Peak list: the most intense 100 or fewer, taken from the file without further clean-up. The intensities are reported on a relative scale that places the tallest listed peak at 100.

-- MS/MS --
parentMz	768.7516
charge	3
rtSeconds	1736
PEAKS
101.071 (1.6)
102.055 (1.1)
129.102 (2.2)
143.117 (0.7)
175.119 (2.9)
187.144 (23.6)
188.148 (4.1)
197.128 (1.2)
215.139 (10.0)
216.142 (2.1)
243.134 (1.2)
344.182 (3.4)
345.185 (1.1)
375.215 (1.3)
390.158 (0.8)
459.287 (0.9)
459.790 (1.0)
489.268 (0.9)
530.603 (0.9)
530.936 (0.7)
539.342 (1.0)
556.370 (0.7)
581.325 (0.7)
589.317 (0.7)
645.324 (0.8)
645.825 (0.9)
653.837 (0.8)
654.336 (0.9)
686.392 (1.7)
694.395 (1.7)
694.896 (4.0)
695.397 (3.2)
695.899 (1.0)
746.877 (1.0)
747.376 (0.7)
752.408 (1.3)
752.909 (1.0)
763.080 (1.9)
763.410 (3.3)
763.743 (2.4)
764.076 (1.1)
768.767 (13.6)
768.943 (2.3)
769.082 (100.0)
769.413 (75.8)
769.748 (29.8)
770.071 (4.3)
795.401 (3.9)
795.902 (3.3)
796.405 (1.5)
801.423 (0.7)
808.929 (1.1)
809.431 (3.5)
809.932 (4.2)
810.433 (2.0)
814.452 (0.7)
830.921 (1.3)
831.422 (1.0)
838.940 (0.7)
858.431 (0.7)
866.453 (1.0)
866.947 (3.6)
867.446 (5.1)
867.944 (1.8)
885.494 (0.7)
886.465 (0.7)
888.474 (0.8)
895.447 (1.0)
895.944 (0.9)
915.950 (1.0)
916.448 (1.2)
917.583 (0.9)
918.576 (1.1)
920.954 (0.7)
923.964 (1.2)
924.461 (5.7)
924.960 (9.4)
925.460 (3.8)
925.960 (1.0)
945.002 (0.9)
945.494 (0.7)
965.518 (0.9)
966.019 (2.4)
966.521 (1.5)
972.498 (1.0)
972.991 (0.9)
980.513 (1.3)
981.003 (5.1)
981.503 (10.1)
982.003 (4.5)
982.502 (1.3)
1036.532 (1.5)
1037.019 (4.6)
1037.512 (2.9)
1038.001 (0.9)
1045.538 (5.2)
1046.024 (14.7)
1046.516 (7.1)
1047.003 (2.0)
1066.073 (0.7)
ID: FARPHRPSVEELAQGVLAGNR, probable
Elemental formula: C100H162N34O29
Monoisotopic mass: 2303.2247 Da
Error: +3.6 ppm
Matched intensity: 7%
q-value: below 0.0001
From protein: LAO/AO transport system ATPase (Amuc_2020, B2UP59)
Location: 6-26
Protein's organism: Akkermansia muciniphila
Measured neutral mass: 2303.233 Da
Stretches of unproven order: F1-R3, P4-E10, G15-N20
Annotated peaks: 175.12: y1+, 686.39: y7+, 814.45: y8+, 885.49: y9+, 965.52: y18++, 375.22: b3+, 589.32: b10++, 653.84: b11++, 809.93: b14++, 645.32: b11-NH3++, 801.42: b14-NH3++, 763.08: parent-NH3+++, 101.07: immonium Q, 102.06: immonium E, 645.83: b11-NH3++ iso1, 654.34: b11++ iso1, 763.41: parent-NH3+++ iso1, 763.74: parent-NH3+++ iso2, 764.08: parent-NH3+++ iso3, 810.43: b14++ iso1

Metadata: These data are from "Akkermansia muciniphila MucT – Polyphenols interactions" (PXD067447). The analysed material came from Akkermansia muciniphila ATCC BAA-835. Sample conditions: strain: MucT (ATCC BAA-835); material: cells; medium: basal medium; treatment: vehicle control; time: 12 h. Digestion was done with trypsin. MS2 spectra: HCD, acquired on Orbitrap Exploris 480.